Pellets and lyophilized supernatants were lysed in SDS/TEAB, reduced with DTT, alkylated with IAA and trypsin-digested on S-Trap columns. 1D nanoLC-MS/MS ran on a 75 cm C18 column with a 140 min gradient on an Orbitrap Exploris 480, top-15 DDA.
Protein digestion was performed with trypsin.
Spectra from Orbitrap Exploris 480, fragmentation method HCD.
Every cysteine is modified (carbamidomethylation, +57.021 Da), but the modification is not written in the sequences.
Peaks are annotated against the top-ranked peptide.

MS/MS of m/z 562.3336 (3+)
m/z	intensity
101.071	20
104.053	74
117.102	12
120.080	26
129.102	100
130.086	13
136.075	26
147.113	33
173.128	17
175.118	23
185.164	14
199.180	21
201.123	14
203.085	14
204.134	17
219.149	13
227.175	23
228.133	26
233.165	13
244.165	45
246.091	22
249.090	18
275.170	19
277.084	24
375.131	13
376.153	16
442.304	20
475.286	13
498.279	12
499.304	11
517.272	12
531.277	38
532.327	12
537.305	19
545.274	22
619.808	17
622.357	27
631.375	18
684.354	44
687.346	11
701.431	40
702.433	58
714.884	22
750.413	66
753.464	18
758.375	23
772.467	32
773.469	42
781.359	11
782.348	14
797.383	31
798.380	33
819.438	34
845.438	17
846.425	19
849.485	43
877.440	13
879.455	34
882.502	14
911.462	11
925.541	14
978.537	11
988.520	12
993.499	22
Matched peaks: {"y1-18": 129.102, "M immonium": 104.053, "y8": 819.438, "y1": 147.113, "Q immonium": 101.071, "b7": 753.464, "y6": 631.375, "y1-17": 130.086}
What it could be:
#1 KIVINQGLGMAVADKK | 0.90
Formula: C74H133N21O21S
Error: +5.0 ppm
Backbone bonds with an ion: 4 of 15
Observed mass: 1683.979 Da
Order taken from the database: K1-G7, G9-M10, A11-K15
Likely also present: M[+15.9949]EVNVYNIK [z=2] - b2 277.084, b3 376.153, y4 537.305, y6 750.413, y7 849.485